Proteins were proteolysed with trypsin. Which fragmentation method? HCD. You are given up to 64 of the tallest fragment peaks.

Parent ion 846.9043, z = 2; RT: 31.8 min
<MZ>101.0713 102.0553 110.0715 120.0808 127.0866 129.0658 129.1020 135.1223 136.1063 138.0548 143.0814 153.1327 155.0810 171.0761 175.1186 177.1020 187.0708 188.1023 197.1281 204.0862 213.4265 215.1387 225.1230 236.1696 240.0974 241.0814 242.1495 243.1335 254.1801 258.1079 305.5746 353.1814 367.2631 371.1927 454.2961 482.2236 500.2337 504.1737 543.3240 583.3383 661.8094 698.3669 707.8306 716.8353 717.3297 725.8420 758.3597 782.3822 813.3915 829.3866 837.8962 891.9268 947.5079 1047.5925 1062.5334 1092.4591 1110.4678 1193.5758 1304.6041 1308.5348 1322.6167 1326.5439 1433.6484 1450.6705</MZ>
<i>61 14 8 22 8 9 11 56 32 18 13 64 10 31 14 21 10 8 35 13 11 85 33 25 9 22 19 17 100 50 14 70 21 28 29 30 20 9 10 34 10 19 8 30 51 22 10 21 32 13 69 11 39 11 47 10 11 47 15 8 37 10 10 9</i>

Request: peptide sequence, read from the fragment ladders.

The neutral mass of the precursor (m/z 846.9043, 2+) is 1691.794 Da.

The y ions, taken from the C-terminus, build up from water plus a proton (19.018):
y1 153.1327: +134.1149 = K(+6.02)
y2 254.1801: +101.0474 = T
y3 367.2631: +113.0830 = L/I
y4 454.2961: +87.0330 = S
y5 583.3383: +129.0422 = E
y6 698.3669: +115.0286 = D
y7 813.3915: +115.0246 = D
y8 947.5079: +134.1164 = K(+6.02)
y9 1062.5334: +115.0255 = D
y10 1193.5758: +131.0424 = M
y11 1322.6167: +129.0409 = E
y12 1450.6705: +128.0538 = Q
Intact peptide (MH+) less the final y ion: 242.13 = a mass that would fit E + L/I, or K + N

Reading from the N-terminal end, the b series starts at a proton (1.007):
b2 243.1335: +242.1262 = a mass that would fit E + L/I, or K + N
b3 371.1927: +128.0592 = Q
b4 500.2337: +129.0410 = E
b? 1110.4678: +610.2341 = an unresolved gap
b? 1326.5439: +216.0761 = a mass that would fit D + T, or E + S
From the last b ion up to MH+ less water: 348.25 = an unresolved gap

These steps get as far as [242.1262]QEMDK[Label:13C(6)]DDESLTK[Label:13C(6)], leaving the gaps open. L stands for leucine or isoleucine, which have the same mass.

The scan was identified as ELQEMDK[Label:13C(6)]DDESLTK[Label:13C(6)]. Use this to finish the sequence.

EL weighs 242.127, for the gap of 242.1262.
The whole peptide comes to 1691.796 Da, against 1691.794 measured.

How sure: 99%
Fragment annotation: 153.1327: y1 +K[Label:13C(6)], 254.1801: y2 +T, 367.2631: y3 +L, 454.2961: y4 +S, 583.3383: y5 +E, 698.3669: y6 +D, 813.3915: y7 +D, 947.5079: y8 +K[Label:13C(6)], 1062.5334: y9 +D, 1193.5758: y10 +M, 1322.6167: y11 +E, 661.8094: y11++, 1450.6705: y12 +Q, 725.8420: y12++, 782.3822: y13++ +L, 243.1335: b2 +EL, 371.1927: b3 +Q, 500.2337: b4 +E, 1110.4678: b9, 1326.5439: b11 +ES, 135.1223: y1-H2O, 136.1063: y1-NH3, 236.1696: y2-H2O, 1304.6041: y11-H2O, 1433.6484: y12-NH3, 716.8353: y12-H2O++, 717.3297: y12-NH3++, 225.1230: b2-H2O, 353.1814: b3-H2O, 482.2236: b4-H2O, 1092.4591: b9-H2O, 1308.5348: b11-H2O, 102.0553: a1, 215.1387: a2, 837.8962: precursor-H2O++, 240.0974: int. QE-H2O, 242.1495: int. LQ, 258.1079: int. QE, 504.1737: int. QEMD, 101.0713: immonium Q